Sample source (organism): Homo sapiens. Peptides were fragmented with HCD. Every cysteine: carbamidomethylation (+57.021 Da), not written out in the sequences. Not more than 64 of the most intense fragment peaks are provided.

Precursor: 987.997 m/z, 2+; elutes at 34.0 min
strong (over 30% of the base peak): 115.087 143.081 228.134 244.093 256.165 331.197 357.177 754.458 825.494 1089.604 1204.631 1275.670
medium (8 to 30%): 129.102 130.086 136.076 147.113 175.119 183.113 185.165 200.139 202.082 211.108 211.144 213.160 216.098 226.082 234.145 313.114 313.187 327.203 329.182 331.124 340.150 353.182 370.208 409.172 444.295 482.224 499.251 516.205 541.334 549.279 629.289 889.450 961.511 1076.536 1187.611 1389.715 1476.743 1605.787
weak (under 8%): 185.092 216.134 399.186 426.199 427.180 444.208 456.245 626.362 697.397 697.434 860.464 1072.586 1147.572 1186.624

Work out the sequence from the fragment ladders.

Converting the precursor at m/z 987.997 (2+) to neutral mass gives 1973.979 Da.

y series, C-terminal end first, starting from the mass of water plus a proton (19.018):
y1 147.113: +128.095 = K
y2 234.145: +87.032 = S
y3 331.197: +97.052 = P
y5 541.334: +210.137 = a gap, perhaps L/I + P
y6 697.434: +156.100 = R
y7 754.458: +57.024 = G
y8 825.494: +71.036 = A
y10 1089.604: +264.110 = a gap, perhaps T + Y
y11 1204.631: +115.027 = D
y12 1275.670: +71.039 = A
y13 1389.715: +114.045 = N
y14 1476.743: +87.028 = S
y15 1605.787: +129.044 = E
The whole peptide (MH+) lies 369.20 above the last y ion, matching residues not identified by this step

b series, N-terminal end first, starting from the mass of a proton (1.007):
b ion 143.081: +142.074 = a mass that would fit A + A
b ion 256.165: +113.084 = L/I
b ion 370.208: +114.043 = N
b ion 499.251: +129.043 = E

Result: (142.074 Da)LNESNAD(264.110 Da)AGR(210.137 Da)PSK, incomplete where a mass is shown. I and L are not distinguished.

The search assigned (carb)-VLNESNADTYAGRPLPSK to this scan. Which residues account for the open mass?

(carb)-V accounts for the 142.074 gap (calc. 142.074).
TY accounts for the 264.110 gap (calc. 264.111).
PL accounts for the 210.137 gap (calc. 210.137).
Whole peptide: calculated 1973.981 Da, measured 1973.979.

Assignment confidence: 99%
Ions assigned: {"y3": 331.197, "y10": 1089.604, "a1": 115.087, "b1": 143.081, "int LN": 228.134, "y11": 1204.631, "y8": 825.494, "int NE": 244.093, "y7": 754.458, "b2": 256.165, "int LNE": 357.177, "y12": 1275.670, "y14": 1476.743, "int NES-H2O": 313.114, "y5": 541.334, "int NE-H2O": 226.082, "y2": 234.145, "b3": 370.208, "b4": 499.251, "y13": 1389.715, "y1": 147.113, "int NE-CO": 216.098, "int NES": 331.124, "int PL": 211.144, "y1-H2O": 129.102, "y3-H2O": 313.187, "int LN-CO": 200.139, "b3-NH3": 353.182, "int SN": 202.082, "y15": 1605.787, "y1-NH3": 130.086, "y11-NH3": 1187.611, "b4-NH3": 482.224, "imm(Y)": 136.076, "y10-NH3": 1072.586, "int LNES": 444.208, "y11-H2O": 1186.624, "int PS": 185.092, "y2-H2O": 216.134, "y6": 697.434}